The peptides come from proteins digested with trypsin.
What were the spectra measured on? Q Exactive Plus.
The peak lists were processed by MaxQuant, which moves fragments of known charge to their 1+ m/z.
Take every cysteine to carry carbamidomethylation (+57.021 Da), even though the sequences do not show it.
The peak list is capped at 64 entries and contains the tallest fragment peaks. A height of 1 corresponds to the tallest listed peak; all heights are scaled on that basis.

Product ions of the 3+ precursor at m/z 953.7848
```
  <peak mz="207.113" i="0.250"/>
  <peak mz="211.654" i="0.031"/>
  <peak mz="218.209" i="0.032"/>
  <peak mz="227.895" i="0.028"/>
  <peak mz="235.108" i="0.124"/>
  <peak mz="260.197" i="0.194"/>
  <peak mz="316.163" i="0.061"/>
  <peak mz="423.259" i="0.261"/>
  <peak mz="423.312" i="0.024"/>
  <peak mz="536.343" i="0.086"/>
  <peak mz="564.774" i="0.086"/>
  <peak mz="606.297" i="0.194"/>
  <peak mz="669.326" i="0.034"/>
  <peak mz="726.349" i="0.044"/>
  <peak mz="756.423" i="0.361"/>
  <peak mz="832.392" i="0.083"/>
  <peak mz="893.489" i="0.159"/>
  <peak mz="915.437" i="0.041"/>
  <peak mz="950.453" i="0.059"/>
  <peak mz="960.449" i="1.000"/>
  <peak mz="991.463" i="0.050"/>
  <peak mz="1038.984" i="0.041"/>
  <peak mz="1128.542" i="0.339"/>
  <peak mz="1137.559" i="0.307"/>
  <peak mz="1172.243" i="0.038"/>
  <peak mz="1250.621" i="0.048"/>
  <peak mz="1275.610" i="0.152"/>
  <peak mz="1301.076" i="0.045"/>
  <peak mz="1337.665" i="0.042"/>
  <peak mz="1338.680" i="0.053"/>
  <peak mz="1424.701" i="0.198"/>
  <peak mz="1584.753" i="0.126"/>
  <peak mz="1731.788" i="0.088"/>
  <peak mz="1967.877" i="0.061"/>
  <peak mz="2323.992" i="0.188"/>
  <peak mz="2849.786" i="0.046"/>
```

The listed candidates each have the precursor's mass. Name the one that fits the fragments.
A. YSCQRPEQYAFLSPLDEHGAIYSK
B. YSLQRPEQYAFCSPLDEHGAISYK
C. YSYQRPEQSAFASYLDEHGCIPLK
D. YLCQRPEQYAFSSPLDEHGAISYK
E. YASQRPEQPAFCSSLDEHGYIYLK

Answer: E (YASQRPEQPAFCSSLDEHGYIYLK).

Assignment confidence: 0.99
Marked peaks:
a2+: 207.113
b2+: 235.108
y2+: 260.197
int PAF: 316.163
y3+: 423.259
y4+: 536.343
b10++: 564.774
b5+: 606.297
y6+: 756.423
b7+: 832.392
y7+: 893.489
y16++: 950.453
b8+: 960.449
b10+: 1128.542
y9+: 1137.559
y10+: 1250.621
b11+: 1275.610
y11+: 1337.665
y11+ M+1: 1338.680
y12+: 1424.701
y13+: 1584.753
y14+: 1731.788
b20+: 2323.992